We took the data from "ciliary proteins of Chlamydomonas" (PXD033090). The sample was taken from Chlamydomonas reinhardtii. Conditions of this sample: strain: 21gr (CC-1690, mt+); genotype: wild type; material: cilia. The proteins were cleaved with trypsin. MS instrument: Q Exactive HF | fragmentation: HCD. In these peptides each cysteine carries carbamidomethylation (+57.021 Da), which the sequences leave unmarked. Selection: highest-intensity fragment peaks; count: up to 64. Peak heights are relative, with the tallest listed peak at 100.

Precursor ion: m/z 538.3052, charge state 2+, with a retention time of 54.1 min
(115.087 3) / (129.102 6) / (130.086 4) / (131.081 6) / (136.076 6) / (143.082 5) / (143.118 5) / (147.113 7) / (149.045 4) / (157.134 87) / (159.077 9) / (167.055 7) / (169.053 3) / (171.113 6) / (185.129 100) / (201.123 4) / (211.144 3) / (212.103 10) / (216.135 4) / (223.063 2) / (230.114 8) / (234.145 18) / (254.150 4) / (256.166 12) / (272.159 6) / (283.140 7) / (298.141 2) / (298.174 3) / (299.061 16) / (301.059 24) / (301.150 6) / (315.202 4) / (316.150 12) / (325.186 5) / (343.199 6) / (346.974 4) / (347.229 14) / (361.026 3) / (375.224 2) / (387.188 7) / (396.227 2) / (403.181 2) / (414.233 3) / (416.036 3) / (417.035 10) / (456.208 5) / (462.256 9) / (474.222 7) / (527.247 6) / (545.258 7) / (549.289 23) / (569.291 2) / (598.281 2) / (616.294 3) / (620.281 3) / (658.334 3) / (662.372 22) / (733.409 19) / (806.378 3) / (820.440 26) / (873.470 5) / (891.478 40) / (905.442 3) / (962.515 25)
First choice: IAASALSDISK
Certainty: almost certain
PTMs: none; Formula: C46H82N12O17; Calculated mass: 1074.5921 Da; Matched intensity: 77%; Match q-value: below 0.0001; Stretches of unproven order: none
Identified fragments:
115.087	internal AA-CO
129.102	y1-H2O
130.086	y1-NH3
131.081	internal AS-CO
143.082	internal AA
147.113	y1
157.134	a2
159.077	internal AS
185.129	b2
201.123	internal LS
212.103	internal AAS-H2O
216.135	y2-H2O
230.114	internal AAS
234.145	y2
254.150	internal SAL-H2O
256.166	b3
272.159	internal SAL
298.141	internal LSD-H2O
301.150	internal AASA
315.202	a4
316.150	internal LSD
325.186	b4-H2O
343.199	b4
347.229	y3
387.188	internal ALSD
396.227	b5-H2O
403.181	internal SDIS
414.233	b5
462.256	y4
549.289	y5
662.372	y6
733.409	y7
820.440	y8
873.470	y9-H2O
891.478	y9
962.515	y10